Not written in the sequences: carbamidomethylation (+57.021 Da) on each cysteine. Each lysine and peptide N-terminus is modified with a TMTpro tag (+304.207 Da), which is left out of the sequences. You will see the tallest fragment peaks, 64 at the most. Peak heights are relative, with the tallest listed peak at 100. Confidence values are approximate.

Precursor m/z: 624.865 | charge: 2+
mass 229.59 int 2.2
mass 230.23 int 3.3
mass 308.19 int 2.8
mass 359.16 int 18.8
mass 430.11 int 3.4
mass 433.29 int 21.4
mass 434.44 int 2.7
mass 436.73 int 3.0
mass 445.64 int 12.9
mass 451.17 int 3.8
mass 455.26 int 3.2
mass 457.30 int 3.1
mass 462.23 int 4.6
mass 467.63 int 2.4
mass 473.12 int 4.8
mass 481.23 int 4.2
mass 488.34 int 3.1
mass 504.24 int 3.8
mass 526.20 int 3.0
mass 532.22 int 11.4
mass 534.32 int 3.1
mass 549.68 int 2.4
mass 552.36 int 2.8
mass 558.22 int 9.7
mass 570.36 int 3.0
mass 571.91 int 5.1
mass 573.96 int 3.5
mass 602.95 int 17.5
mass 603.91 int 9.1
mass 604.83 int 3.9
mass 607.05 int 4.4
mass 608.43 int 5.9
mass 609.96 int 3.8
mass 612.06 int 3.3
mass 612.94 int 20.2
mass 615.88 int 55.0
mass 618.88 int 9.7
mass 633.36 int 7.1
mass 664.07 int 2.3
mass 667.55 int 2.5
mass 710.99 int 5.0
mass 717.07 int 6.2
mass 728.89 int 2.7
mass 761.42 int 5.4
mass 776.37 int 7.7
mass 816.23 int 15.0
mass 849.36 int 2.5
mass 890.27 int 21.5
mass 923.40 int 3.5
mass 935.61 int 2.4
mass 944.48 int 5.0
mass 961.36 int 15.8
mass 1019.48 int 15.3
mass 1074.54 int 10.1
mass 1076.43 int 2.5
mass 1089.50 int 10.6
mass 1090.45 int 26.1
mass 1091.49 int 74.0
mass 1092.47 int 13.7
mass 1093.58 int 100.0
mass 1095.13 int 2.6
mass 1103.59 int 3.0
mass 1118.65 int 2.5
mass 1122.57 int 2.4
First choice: QVTQEAIR - 99%
Formula: C47[13C]7H94N14[15N]2O17; Theoretical neutral mass: 1247.7158 Da; Matched intensity: 30%; Bonds covered: 7 of 7; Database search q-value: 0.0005; Taxon: Homo sapiens; Measured neutral mass: 1247.715 Da
Annotation:
y3+	359.16
b1+	433.29
b1+ 13C	434.44
a2+	504.24
b2+	532.22
precursor-H2O++	615.88
b3+	633.36
b4+	761.42
y7+	816.23
b5+	890.27
b6-NH3+	944.48
b6+	961.36
b7+	1074.54

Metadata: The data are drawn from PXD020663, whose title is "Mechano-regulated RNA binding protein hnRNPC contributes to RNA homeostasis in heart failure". Material from Homo sapiens was analysed. The study asks how extracellular matrix remodelling in heart failure changes the RNA-binding protein hnRNPC, its localisation to the sarcomeric Z-disk, and alternative splicing. The proteomics part uses hnRNPC immunoprecipitation and TMT-labelled quantitative proteomics. Enzymatic digestion was performed using trypsin. Fragmentation by CID; spectra measured on Orbitrap Fusion Lumos. The fragment scans are low resolution (about ±0.5 m/z).